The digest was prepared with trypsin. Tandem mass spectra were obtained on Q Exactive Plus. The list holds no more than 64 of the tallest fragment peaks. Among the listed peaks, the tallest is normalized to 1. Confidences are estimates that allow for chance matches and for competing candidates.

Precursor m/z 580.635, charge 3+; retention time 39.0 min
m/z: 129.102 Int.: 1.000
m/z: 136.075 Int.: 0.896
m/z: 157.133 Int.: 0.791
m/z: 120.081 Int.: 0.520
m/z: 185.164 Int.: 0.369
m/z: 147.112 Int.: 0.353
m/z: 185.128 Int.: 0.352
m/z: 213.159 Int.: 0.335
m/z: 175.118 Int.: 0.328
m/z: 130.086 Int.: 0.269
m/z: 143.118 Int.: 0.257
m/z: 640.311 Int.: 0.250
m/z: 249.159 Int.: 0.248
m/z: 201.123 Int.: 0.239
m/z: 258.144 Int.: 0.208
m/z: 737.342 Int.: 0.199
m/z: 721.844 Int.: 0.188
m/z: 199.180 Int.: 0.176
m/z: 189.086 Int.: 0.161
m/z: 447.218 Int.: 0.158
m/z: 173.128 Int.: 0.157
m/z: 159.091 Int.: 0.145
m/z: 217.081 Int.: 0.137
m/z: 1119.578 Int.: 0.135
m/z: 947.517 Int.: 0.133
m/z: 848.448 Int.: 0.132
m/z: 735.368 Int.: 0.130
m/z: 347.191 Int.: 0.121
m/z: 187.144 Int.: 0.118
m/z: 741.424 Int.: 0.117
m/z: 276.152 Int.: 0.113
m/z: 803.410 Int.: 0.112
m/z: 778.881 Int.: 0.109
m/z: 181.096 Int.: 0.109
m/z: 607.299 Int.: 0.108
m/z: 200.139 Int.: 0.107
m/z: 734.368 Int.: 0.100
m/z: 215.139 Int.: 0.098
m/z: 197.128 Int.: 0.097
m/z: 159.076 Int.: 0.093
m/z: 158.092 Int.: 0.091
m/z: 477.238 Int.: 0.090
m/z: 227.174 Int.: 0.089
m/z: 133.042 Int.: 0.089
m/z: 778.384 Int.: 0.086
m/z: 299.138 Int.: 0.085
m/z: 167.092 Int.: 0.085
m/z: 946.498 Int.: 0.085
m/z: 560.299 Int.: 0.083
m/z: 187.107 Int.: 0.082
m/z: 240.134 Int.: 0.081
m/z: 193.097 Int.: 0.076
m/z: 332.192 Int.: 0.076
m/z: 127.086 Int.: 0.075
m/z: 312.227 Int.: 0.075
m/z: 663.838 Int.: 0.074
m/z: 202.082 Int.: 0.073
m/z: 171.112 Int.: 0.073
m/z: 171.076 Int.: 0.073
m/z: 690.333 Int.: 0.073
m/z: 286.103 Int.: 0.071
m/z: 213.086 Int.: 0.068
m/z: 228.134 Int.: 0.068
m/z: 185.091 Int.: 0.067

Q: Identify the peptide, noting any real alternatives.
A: ALLYC[+57.0215]STKLDEVAEK, confident

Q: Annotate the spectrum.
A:
m/z 129.102: y1-H2O
m/z 130.086: y1-NH3
m/z 133.042: immonium C(cam)
m/z 136.075: immonium Y
m/z 147.112: y1
m/z 157.133: a2
m/z 185.128: b2
m/z 258.144: y2-H2O
m/z 276.152: y2
m/z 347.191: y3
m/z 560.299: y10++
m/z 640.311: y11++
m/z 690.333: y6
m/z 721.844: y12++
m/z 778.384: y13++
m/z 778.881: y13++ iso1
m/z 803.410: y7
m/z 1119.578: y10